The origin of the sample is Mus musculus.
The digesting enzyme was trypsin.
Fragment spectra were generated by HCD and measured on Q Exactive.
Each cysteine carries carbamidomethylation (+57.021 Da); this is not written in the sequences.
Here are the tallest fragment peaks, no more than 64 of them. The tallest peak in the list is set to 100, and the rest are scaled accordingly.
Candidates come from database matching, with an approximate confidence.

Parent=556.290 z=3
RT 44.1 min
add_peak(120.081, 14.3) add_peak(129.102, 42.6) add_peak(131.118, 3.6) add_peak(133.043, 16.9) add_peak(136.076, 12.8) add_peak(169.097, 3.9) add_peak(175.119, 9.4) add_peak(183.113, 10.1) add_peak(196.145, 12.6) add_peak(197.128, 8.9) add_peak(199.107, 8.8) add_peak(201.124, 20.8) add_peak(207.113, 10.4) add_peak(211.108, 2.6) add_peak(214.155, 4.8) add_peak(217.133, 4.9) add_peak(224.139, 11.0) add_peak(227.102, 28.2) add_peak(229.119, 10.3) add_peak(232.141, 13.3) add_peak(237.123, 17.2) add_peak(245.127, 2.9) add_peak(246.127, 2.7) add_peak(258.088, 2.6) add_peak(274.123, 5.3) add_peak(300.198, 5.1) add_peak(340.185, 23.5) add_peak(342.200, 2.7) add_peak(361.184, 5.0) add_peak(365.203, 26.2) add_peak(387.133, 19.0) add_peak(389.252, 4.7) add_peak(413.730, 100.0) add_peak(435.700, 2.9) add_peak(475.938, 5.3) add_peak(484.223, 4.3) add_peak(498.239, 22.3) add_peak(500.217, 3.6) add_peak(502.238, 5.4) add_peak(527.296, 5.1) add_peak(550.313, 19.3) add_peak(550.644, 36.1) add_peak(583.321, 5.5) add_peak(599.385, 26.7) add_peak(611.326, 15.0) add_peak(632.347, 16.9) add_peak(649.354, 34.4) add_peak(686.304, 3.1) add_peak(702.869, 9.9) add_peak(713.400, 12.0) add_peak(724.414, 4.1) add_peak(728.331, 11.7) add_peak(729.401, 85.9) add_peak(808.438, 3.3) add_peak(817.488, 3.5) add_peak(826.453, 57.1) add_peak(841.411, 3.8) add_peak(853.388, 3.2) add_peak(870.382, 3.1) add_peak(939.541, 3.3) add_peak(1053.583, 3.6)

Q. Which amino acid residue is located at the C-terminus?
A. Arginine, written R.

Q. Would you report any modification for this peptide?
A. Yes, it has a diglycine remnant of ubiquitin on K13.

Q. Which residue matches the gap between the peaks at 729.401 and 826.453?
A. They sit 97.052 apart, and that matches proline (P) (residue mass 97.053).

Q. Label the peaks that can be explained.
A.
133.043 → imm C(cam)
175.119 → y1
199.107 → internal-PE-CO
201.124 → a2
211.108 → b2-H2O
227.102 → internal-PE
229.119 → b2
246.127 → internal-LC-CO
258.088 → internal-CP
274.123 → internal-LC
340.185 → internal-PEL
342.200 → b3
365.203 → y6^2
387.133 → internal-CPE
413.730 → y7^2
484.223 → b4-H2O
500.217 → internal-LCPE
502.238 → b4
583.321 → y10^2
632.347 → y5
728.331 → b6
729.401 → y6
808.438 → y7-H2O
826.453 → y7
841.411 → b7
939.541 → y8

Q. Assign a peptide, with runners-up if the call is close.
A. EVLCPELPPGSAK(gg)R
P(correct): 99%

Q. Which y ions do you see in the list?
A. y1, y5, y6, y7, y8 and y10.